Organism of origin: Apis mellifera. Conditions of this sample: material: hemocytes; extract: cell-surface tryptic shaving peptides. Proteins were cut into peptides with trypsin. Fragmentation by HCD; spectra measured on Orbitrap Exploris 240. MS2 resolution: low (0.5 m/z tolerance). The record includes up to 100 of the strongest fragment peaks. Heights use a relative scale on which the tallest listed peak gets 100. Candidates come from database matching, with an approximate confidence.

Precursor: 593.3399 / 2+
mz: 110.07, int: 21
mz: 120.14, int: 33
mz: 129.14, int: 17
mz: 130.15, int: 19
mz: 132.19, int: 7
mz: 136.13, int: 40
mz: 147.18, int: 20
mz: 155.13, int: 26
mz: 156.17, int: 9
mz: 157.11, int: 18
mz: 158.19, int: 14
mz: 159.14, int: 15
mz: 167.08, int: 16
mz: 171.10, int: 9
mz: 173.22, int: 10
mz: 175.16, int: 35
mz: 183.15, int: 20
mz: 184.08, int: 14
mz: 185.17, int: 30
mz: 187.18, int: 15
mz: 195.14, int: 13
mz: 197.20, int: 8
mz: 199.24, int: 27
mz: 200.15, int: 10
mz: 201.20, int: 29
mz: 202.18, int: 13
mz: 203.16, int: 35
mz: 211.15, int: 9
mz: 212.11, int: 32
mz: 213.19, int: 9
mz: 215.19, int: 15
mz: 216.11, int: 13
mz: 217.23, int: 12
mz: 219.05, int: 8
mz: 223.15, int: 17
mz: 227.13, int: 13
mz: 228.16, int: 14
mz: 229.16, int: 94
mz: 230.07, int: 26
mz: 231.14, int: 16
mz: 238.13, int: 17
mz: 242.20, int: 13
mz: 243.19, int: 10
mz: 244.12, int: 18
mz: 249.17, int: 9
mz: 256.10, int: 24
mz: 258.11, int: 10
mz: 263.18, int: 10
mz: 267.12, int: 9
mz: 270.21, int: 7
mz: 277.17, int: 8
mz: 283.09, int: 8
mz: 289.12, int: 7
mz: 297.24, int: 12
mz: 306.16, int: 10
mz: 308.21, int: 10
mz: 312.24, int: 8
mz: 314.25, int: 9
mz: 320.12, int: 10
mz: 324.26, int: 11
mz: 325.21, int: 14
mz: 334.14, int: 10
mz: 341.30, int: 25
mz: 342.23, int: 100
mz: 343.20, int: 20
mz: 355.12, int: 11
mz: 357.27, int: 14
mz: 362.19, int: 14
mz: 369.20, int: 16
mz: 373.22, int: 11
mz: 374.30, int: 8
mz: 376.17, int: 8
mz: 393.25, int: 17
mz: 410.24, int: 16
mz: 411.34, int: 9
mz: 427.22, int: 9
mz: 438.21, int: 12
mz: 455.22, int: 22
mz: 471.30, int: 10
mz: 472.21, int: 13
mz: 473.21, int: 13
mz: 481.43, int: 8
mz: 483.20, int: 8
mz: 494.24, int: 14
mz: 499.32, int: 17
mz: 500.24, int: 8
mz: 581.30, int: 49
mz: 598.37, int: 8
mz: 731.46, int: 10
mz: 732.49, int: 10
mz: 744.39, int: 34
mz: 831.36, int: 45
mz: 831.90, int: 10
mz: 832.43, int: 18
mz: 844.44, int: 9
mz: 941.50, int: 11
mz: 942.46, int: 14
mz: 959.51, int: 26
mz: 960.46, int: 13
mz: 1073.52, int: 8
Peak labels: 147.18 -> y1 | 373.22 -> y3 | 731.46 -> y6 | 844.44 -> y7 | 229.16 -> b2 | 342.23 -> b3 | 455.22 -> b4 | 129.14 -> y1-H2O | 130.15 -> y1-NH3 | 242.20 -> y2-H2O | 211.15 -> b2-H2O | 324.26 -> b3-H2O | 201.20 -> a2 | 314.25 -> a3
Top candidate: IDLIEDNLLK - very strong, 98%
Monoisotopic mass: 1184.6653 Da
Intensity explained: 22%
Cleavages seen: 5 of 9
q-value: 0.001
Protein match: Golgi apparatus protein 1 isoform X1 (413732, A0A7M7R6P1)
Residues: 62-71
Observed mass: 1184.665 Da